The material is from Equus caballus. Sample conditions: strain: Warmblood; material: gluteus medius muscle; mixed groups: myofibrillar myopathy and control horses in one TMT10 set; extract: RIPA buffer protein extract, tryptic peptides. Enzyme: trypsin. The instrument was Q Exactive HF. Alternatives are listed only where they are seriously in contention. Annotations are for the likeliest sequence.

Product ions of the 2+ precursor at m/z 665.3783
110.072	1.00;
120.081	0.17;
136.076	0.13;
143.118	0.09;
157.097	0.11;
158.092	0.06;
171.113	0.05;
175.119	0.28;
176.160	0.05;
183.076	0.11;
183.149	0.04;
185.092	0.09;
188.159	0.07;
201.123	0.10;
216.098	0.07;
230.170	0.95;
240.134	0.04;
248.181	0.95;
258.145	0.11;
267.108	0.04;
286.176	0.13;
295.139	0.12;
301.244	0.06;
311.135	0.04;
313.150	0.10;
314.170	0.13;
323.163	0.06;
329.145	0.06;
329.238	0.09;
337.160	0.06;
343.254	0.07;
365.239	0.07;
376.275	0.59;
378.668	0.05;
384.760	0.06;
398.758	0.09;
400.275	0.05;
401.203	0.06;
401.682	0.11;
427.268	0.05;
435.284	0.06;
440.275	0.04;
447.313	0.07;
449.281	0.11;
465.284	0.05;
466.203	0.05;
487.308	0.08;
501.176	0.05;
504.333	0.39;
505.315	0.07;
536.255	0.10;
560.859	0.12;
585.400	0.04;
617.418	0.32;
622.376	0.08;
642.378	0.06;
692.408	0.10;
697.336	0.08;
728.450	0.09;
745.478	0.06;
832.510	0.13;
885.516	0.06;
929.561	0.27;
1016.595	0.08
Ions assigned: b2-H2O (183.076), tag ion (230.170), int GLS-H2O (240.134), int GLS (258.145), a3 (286.176), int PSQ-H2O (295.139), int PSQ (313.150), b3 (314.170), y1 (376.275), b4 (401.203), y6++ (465.284), y2-NH3 (487.308), y2 (504.333), y3 (617.418), y4-NH3 (728.450), y4 (745.478), y5 (832.510), y6 (929.561), y7 (1016.595)
Proposed peptides:
1. [Acetyl]-TGLSPSQLQK[TMT6plex] (prob. 0.99)
Mods: acetylation on the N-terminus and a TMT 6/10/11-plex tag on K10; Molecular formula: C55[13C]4H101N14[15N]O19; Calculated mass: 1328.7503 Da; Error: -6.2 ppm; Explained intensity: 42%; Bonds covered: 7 of 9; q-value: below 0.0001; Protein match: Nucleoporin NUP188 (NUP188, A0A9L0RLN4); Taxon: Equus caballus; Order taken from the database: T1-L3